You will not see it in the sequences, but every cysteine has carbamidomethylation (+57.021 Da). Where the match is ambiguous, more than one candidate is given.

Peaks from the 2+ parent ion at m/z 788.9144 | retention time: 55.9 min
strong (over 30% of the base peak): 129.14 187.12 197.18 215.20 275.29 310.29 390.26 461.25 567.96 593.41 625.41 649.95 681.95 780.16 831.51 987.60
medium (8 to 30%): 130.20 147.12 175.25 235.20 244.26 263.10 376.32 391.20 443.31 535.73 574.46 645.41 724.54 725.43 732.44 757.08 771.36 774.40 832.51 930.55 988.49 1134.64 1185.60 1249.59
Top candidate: ITLN[+0.9840]M[+15.9949]GVGEAIADKK 0.99
Mass error: -2.3 ppm | Intensity explained: 77% | Cleavages seen: 14 of 14 | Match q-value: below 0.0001 | Order not shown by the fragments: none
Ion assignments: 831.51 y8 | 187.12 a2 | 987.60 y10 | 275.29 y2 | 215.20 b2 | 461.25 y4 | 129.14 y1-H2O | 625.41 y12(2+) | 681.95 y13(2+) | 197.18 b2-H2O | 567.96 y11(2+) | 310.29 b3-H2O | 780.16 precursor-H2O(2+) | 390.26 y3 | 645.41 y6 | 1249.59 y12 | 147.12 y1 | 732.44 y14(2+) | 832.51 y8 isotope | 988.49 y10 isotope | 574.46 y5 | 774.40 y7 | 1134.64 y11 | 443.31 b4 | 930.55 y9

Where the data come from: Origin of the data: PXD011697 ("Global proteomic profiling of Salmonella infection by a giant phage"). The biological source of the sample is Salmonella phage SPN3US. The proteins had been digested by trypsin. MS/MS acquired on Orbitrap Fusion Lumos. Fragment tolerance: 0.5 m/z.